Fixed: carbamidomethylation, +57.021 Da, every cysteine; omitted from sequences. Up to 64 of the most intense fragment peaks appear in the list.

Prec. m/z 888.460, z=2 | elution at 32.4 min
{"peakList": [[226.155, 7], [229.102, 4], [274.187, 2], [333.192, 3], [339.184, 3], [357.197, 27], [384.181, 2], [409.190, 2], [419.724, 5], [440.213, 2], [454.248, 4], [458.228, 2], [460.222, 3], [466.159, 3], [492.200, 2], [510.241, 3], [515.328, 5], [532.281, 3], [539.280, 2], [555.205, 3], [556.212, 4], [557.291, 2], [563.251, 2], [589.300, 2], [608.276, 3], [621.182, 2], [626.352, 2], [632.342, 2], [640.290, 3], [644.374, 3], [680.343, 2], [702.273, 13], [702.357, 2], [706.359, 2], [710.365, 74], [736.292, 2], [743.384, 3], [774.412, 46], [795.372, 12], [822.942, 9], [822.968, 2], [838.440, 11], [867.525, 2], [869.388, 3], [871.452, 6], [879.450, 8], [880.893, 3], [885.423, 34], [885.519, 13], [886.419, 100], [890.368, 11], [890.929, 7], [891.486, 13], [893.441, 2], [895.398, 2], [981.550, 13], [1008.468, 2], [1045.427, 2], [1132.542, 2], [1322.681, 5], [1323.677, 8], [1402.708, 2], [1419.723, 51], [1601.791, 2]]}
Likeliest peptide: MPKPPEDSHLEQIVR
Probability: 99%
Not ruled out: none
Elemental formula: C77H126N22O24S
Cleavages seen: 11 of 14
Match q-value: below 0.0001
Precursor neutral mass: 1774.905 Da
Annotation: 226.155 = internal PK; 229.102 = b2; 274.187 = y2; 339.184 = b3-H2O; 357.197 = b3; 454.248 = b4; 510.241 = b9 2+; 515.328 = y4; 626.352 = y5-H2O; 644.374 = y5; 680.343 = b6; 710.365 = y12 2+; 774.412 = y13 2+; 795.372 = b7; 822.942 = y14 2+; 879.450 = p-H2O 2+; 981.550 = y8; 1132.542 = b10; 1322.681 = y11; 1402.708 = y12-NH3; 1419.723 = y12; 1601.791 = b14

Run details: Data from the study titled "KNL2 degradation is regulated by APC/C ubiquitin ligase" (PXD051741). Organism(s): Arabidopsis thaliana. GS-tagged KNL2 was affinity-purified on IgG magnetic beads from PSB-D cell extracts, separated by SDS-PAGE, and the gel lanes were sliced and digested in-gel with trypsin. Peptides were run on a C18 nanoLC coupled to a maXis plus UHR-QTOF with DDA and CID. The sample: extract: IgG bead affinity purification, in-gel tryptic digest. Protease for the digest: trypsin. Tandem mass spectra were obtained on maXis.